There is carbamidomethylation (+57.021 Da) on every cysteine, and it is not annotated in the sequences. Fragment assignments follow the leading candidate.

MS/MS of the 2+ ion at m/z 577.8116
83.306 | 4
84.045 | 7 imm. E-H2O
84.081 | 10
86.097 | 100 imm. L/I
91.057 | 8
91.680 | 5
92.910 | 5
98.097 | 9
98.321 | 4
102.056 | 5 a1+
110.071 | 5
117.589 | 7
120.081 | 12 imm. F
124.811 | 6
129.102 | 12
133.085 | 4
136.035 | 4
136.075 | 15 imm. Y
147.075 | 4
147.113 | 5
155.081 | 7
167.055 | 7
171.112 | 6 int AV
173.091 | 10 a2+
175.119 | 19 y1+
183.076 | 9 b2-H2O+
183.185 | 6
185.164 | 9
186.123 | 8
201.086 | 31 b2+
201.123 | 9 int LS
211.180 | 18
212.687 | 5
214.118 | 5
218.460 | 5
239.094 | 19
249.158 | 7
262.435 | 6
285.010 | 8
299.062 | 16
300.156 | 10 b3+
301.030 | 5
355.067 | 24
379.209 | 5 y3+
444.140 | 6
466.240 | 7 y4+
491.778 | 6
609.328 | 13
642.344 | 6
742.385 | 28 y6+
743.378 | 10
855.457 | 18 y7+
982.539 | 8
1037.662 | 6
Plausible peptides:
1. EAVLYLSGFR [firm]
Modifications: none
Chemical formula: C54H83N13O15
Calculated monoisotopic mass: 1153.6132 Da
Mass error: -3.9 ppm
Matched intensity: 49%
Cleavages seen: 6 of 9
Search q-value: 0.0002
Organism: Nitrospira moscoviensis
Residues the ladder does not order: E1-A2, Y5-L6, G8-F9

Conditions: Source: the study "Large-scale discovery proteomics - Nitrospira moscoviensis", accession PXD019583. The sample was taken from Nitrospira moscoviensis. Recorded for this sample: run type: fraction series; strain: M-1; genome: NZ_CP011801.1; material: cells; medium: NOB mineral salts medium with nitrite; setting: membrane bioreactor, steady state; extract: soluble protein fraction, high pH reversed-phase fractionated; fraction: high pH fraction 5. The sample was digested using trypsin. The experiment used Q Exactive as its mass spectrometer.